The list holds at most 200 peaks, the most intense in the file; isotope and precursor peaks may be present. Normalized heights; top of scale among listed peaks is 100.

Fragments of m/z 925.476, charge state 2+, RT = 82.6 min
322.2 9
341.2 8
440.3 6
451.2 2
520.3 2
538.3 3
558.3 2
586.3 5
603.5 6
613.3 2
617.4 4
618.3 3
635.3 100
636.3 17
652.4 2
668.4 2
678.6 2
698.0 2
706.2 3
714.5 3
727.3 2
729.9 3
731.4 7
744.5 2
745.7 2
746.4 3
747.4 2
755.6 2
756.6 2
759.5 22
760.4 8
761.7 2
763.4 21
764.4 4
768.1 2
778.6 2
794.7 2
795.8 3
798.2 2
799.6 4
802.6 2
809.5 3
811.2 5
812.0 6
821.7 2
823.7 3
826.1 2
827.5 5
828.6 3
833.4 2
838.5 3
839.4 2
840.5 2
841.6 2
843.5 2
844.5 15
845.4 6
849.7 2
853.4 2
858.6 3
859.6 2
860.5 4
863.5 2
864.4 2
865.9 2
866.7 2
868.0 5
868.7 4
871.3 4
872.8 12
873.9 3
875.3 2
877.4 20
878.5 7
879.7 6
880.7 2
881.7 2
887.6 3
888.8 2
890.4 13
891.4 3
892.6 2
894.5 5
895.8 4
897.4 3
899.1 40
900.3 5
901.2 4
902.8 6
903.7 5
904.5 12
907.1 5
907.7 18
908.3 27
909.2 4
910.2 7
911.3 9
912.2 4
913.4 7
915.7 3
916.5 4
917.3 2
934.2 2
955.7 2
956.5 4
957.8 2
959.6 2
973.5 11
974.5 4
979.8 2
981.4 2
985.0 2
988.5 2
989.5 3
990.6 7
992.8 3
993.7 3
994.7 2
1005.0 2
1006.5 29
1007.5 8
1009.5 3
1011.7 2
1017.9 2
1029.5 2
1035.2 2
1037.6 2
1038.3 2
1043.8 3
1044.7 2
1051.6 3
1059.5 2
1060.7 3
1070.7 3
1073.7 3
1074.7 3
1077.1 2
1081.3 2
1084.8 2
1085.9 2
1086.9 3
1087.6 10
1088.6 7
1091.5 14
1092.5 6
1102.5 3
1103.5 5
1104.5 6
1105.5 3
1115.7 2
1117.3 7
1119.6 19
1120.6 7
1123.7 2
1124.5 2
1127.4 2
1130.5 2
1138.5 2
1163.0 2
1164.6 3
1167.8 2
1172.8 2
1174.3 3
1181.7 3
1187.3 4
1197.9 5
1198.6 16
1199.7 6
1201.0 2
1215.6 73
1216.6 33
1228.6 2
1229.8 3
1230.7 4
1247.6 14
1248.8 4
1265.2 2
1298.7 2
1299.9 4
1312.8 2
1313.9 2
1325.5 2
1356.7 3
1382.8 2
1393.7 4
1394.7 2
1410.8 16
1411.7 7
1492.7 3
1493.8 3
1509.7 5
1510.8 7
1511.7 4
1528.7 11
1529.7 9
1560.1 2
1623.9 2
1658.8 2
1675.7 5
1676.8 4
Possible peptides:
1) [Carbamidomethyl]-GLIVYQLENQPSEFR (70%)
Precursor neutral mass: 1848.937 Da
Fragment ions:
322.2	y2
341.2	b3
440.3	b4
451.2	y3
538.3	y4
603.5	b5
635.3	y5
636.3	y5+i
714.5	b6-NH3
731.4	b6
763.4	y6
764.4	y6+i
827.5	b7-NH3
828.6	b7-NH3+i
844.5	b7
845.4	b7+i
877.4	y7
878.5	y7+i
956.5	b8-NH3
973.5	b8
974.5	b8+i
988.5	y8-H2O
989.5	y8-NH3
1006.5	y8
1007.5	y8+i
1087.6	b9
1088.6	b9+i
1102.5	y9-NH3
1119.6	y9
1120.6	y9+i
1198.6	b10-NH3
1199.7	b10-NH3+i
1215.6	b10
1216.6	b10+i
1247.6	y10
1248.8	y10+i
1393.7	y11-NH3
1394.7	y11-NH3+i
1410.8	y11
1411.7	y11+i
1492.7	y12-NH3
1493.8	y12-NH3+i
1509.7	y12
1510.8	b13-H2O
1528.7	b13
1529.7	b13+i
1658.8	b14-NH3

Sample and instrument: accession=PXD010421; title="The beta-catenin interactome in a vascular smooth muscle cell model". Species sampled: Rattus norvegicus. Sample conditions: strain: A10 (ATCC CRL-1476); material: aortic vascular smooth muscle cells; medium: high glucose DMEM with 10% fetal bovine serum; treatment: rabbit serum control pull-down; extract: immunoprecipitate eluate. Proteins were subjected to digestion with trypsin. Measured on LTQ Orbitrap Elite (CID). Low-resolution MS/MS; allow 0.5 m/z on fragment masses.